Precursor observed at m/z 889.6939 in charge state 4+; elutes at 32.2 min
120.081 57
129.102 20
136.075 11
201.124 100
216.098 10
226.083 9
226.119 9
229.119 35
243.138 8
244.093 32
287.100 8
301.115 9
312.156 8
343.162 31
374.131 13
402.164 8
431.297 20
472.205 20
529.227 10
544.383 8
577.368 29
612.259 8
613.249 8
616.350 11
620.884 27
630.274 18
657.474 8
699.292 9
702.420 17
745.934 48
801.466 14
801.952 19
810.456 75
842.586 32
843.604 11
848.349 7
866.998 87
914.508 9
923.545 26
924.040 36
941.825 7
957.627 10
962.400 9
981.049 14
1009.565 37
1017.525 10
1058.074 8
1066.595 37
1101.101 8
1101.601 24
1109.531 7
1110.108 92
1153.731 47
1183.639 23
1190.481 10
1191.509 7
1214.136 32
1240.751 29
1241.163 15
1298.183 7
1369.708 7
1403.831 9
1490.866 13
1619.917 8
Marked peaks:
- 431.30: y4
- 544.38: y5
- 657.47: y6
- 842.59: y8
- 1153.73: y11
- 577.37: y11(2+)
- 1240.75: y12
- 620.88: y12(2+)
- 1403.83: y13
- 702.42: y13(2+)
- 1490.87: y14
- 745.93: y14(2+)
- 1619.92: y15
- 810.46: y15(2+)
- 867.00: y16(2+)
- 923.55: y17(2+)
- 981.05: y18(2+)
- 1009.57: y19(2+)
- 1066.60: y20(2+)
- 1110.11: y21(2+)
- 1183.64: y22(2+)
- 1369.71: y26(2+)
- 229.12: b2
- 343.16: b3
- 472.21: b4
- 529.23: b5
- 630.27: b6
- 962.40: b10
- 1190.48: b12
- 129.10: y1-18
- 801.95: y15-17(2+)
- 1058.07: y20-17(2+)
- 1101.10: y21-18(2+)
- 1101.60: y21-17(2+)
- 612.26: b6-18
- 613.25: b6-17
- 699.29: b7-18
- 201.12: a2
- 216.10: int. NE-28
- 226.08: int. NE-18
- 244.09: int. NE
- 287.10: int. NGD
- 301.12: int. NEG
- 312.16: int. PVD
- 374.13: int. SNGD
- 402.16: int. NEGT
- 120.08: imm(F)
- 136.08: imm(Y)
- 924.04: y17(2+) M+1
Proposed peptide: DINEGTSTGSNNFSNGDIIESYSPVDGKLIGKVK (confidence 99%)
Modifications: none
Chemical formula: C152H243N41O57
Theoretical neutral mass: 3554.7377 Da
Explained intensity: 88%
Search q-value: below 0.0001
From protein: aldehyde dehydrogenase (NAD(+)) (Celly_1128, F0RFK8)
Position in protein: 21-54
Protein's organism: Cellulophaga lytica
Order taken from the database: D1-I2, S7-T8, G9-S10, P24-D26, G27-K28, G31-K34

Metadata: The study covers Cellulophaga lytica and Pseudosulfitobacter pseudonitzschiae. The study examines how coculture on agar affects the proteomes of the marine bacteria Pseudosulfitobacter pseudonitzschiae SW and Cellulophaga lytica PlyA2, which interact through microbial hitchhiking. Monocultures of each strain and cocultures were grown on rich marine agar, with four biological replicate plates per condition, and analysed by label-free shotgun proteomics. Conditions of this sample: material: cells from agar colonies; medium: RMAR agar (1.2% agar). enzyme=trypsin. Instrument: Orbitrap Exploris 480 (fragmentation by HCD).